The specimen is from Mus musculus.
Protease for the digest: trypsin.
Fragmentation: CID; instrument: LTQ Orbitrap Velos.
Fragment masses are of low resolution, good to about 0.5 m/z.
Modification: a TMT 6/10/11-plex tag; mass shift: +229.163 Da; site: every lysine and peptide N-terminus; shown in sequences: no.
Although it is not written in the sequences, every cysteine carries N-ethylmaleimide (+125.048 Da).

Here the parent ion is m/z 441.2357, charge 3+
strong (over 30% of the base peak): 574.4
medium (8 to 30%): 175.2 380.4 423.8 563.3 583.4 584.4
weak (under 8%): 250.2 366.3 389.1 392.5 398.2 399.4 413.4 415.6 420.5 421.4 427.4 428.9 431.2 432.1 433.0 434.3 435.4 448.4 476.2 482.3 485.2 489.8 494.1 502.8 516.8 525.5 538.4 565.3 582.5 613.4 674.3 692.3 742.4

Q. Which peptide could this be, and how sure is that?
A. LRMESWDR (99%)

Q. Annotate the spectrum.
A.
574.4  b7^2+
175.2  y1
563.3  y4
423.8  b5^2+
380.4  b4^2+
476.2  y3
613.4  b3-NH3
516.8  b6^2+
692.3  y5
742.4  b4-NH3

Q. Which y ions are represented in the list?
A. y1, y3, y4 and y5.